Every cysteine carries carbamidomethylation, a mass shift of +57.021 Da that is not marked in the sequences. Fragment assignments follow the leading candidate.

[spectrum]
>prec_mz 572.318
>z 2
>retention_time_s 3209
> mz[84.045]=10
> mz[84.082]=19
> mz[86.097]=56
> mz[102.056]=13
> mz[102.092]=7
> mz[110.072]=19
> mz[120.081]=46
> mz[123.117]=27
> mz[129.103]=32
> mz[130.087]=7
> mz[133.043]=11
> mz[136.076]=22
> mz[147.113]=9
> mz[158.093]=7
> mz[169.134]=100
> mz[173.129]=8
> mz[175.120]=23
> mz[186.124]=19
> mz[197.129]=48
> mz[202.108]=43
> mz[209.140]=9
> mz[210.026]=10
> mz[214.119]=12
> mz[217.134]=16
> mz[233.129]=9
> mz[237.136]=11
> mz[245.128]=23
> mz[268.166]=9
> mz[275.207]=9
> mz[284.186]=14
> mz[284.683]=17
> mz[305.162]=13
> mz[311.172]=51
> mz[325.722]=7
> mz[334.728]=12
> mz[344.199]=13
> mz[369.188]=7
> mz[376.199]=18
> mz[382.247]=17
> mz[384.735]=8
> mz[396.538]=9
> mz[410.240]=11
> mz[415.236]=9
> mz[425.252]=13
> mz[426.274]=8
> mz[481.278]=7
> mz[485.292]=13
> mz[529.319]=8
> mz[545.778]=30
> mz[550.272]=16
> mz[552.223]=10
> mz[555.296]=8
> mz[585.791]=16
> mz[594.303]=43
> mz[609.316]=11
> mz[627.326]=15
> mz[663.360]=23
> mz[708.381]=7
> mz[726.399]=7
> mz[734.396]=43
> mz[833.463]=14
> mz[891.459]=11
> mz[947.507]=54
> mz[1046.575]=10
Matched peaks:
* 175.120 = y1
* 550.272 = y5
* 663.360 = y6
* 734.396 = y7
* 833.463 = y8
* 947.507 = y9
* 1046.575 = y10
* 197.129 = b2
* 311.172 = b3
* 410.240 = b4
* 481.278 = b5
* 158.093 = y1-NH3
* 169.134 = a2
* 382.247 = a4
* 186.124 = internal VN-CO
* 214.119 = internal VN
* 86.097 = imm L/I
* 120.081 = imm F
Top hit: PVNVAINGFGR
Estimated probability: 99%
Mods: none
Chemical formula: C51H82N16O14
Explained intensity: 46%
Cleavages seen: 7 of 10
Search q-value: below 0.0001
Precursor neutral mass: 1142.621 Da
Residues the ladder does not order: N7-G10

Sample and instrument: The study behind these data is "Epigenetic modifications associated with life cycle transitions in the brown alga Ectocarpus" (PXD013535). This one is from Ectocarpus siliculosus. Conditions of this sample: strain: Ec32; material: histones from isolated nuclei; extract: acid-extracted histones, SDS-PAGE gel band, protease digest. Digestion protease: trypsin. Instrument: Q Exactive HF-X; fragmentation: HCD.